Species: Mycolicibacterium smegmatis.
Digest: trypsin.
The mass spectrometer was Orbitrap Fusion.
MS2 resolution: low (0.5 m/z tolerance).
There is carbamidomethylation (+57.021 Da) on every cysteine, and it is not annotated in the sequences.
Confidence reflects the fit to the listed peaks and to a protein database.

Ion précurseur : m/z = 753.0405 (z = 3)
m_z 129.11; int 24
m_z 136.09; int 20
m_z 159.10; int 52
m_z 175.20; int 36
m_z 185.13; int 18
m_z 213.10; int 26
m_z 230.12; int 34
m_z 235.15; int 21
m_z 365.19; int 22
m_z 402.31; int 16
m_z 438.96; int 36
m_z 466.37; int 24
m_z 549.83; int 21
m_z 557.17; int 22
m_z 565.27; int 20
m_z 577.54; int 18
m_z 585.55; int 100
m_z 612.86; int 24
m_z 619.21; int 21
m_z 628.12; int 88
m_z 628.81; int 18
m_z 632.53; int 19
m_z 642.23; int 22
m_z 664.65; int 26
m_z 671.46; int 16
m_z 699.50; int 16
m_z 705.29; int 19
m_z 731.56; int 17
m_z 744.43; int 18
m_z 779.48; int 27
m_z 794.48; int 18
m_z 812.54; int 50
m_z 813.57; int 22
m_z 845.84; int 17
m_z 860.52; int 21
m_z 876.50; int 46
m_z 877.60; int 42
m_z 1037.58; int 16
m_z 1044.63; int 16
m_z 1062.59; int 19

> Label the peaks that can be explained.
365.19,y3
466.37,y4
565.27,y5
779.48,y7
876.50,y8
438.96,y8 2+
699.50,y13 2+
628.12,y17 3+
159.10,b2
230.12,b3
860.52,b8
557.17,b10 2+
585.55,b11 2+
642.23,b12 2+
129.11,y1-H2O

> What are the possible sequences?
TGAFFAHQHDGIVPDVVTM(ox)AK
Estimated confidence: 99%